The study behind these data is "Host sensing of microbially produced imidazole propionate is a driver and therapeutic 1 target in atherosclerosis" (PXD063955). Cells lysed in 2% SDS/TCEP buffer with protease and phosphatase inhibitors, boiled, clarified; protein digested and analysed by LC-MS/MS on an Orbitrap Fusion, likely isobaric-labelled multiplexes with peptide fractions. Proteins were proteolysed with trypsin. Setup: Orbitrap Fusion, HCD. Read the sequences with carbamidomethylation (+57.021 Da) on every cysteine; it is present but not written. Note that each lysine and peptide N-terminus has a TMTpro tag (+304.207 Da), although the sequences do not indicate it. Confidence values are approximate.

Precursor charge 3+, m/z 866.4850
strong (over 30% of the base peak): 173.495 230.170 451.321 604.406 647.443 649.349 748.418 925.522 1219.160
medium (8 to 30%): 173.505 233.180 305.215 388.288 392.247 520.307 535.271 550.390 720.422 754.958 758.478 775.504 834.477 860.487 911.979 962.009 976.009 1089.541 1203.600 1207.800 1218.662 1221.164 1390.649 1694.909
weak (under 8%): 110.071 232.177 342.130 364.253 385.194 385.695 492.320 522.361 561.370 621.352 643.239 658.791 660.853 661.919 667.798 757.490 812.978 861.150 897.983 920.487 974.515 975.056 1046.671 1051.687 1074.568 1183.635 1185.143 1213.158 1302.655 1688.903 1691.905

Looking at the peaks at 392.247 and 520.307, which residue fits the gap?
The residue matching the gap of 128.060 is glutamine (Q), residue mass 128.059.

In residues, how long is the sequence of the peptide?
14 residues in total.

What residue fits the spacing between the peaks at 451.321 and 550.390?
The gap comes to 99.069. The residue that fits is valine (V), residue mass 99.068.

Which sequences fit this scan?
SQEVPEDWDKQPVK
How sure: almost certain

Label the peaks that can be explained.
whole tag 305.215, int PED 342.130, a(1) 364.253, b(1) 392.247, y(1) 451.321, b(2) 520.307, y(2) 550.390, int KQ 561.370, y(5)^2 604.406, a(3) 621.352, int PEDWD 643.239, y(3) 647.443, b(3) 649.349, y(6)^2 661.919, a(4) 720.422, b(4) 748.418, y(7)^2 754.958, y(4)-H2O 757.490, y(4)-NH3 758.478, y(4) 775.504, precursor-H2O^3 860.487, b(10)^2 911.979, y(10)^2 925.522, b(6) 974.515, y(11)^2 975.056, b(11)^2 976.009, b(7) 1089.541, y(5) 1207.800, b(9) 1390.649

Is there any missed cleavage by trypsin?
missed=1; after K10.

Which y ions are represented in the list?
y1, y2, y3, y4, y5, y6, y7, y10 and y11.

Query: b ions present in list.
b1, b2, b3, b4, b6, b7, b9, b10 and b11.

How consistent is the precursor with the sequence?
The theoretical value, m/z 866.4846, yields a relative error of +0.5 ppm.